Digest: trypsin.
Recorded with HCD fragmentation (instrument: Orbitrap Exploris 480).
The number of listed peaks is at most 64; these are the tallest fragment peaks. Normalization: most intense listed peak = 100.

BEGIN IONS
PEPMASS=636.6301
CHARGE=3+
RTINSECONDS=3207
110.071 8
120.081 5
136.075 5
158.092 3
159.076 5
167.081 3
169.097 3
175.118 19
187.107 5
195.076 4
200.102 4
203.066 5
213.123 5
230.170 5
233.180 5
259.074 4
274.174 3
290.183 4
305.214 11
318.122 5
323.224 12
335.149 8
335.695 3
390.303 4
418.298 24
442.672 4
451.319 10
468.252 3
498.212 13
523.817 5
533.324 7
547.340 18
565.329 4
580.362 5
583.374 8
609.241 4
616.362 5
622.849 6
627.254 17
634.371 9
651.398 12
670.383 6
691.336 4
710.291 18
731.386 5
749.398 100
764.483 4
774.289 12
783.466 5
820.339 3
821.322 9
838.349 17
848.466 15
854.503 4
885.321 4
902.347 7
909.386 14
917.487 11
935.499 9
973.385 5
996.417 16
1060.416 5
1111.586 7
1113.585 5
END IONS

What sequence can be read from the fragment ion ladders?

The uncharged mass of the precursor at m/z 636.6301 (3+) is 1906.868 Da.

y ladder, read from the C-terminal end, beginning with water plus a proton (19.018):
y1 175.118: +156.100 = R
y2 335.149: +160.031 = C(+57.02)
y3 498.212: +163.063 = Y
y4 627.254: +129.042 = E
y5 774.289: +147.035 = M(+15.99)
y6 902.347: +128.058 = Q
y7 973.385: +71.038 = A
y8 1060.416: +87.031 = S
How far from the last y ion to MH+? 847.46 = a stretch of undetermined residues

b series | from N-terminus | start H+ (1.007):
b1 418.298: +417.291 = L/I with the terminal +304.21
b2 547.340: +129.042 = E
b3 634.371: +87.031 = S
b4 749.398: +115.027 = D
b5 848.466: +99.068 = V
b6 935.499: +87.033 = S

We match the spectrum to (tmtpro)-LESDVSAQM(ox)EYC(cam)R, calculated mass 1906.873 Da. Caveat: nothing in these steps tells L from I.

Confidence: confident, 99%
Labelled peaks: 175.118: y1; 335.149: y2; 498.212: y3; 627.254: y4; 774.289: y5; 902.347: y6; 973.385: y7; 1060.416: y8; 418.298: b1; 547.340: b2; 634.371: b3; 749.398: b4; 848.466: b5; 935.499: b6; 158.092: y1-NH3; 318.122: y2-NH3; 609.241: y4-H2O; 710.291: y5-CH4SO; 838.349: y6-CH4SO; 885.321: y6-NH3; 442.672: y6-H2O++; 909.386: y7-CH4SO; 996.417: y8-CH4SO; 616.362: b3-H2O; 731.386: b4-H2O; 917.487: b6-H2O; 390.303: a1; 159.076: SA internal; 169.097: VS-H2O internal; 187.107: VS internal; 200.102: AQ internal; 203.066: SD internal; 136.075: imm(Y); 305.214: whole tag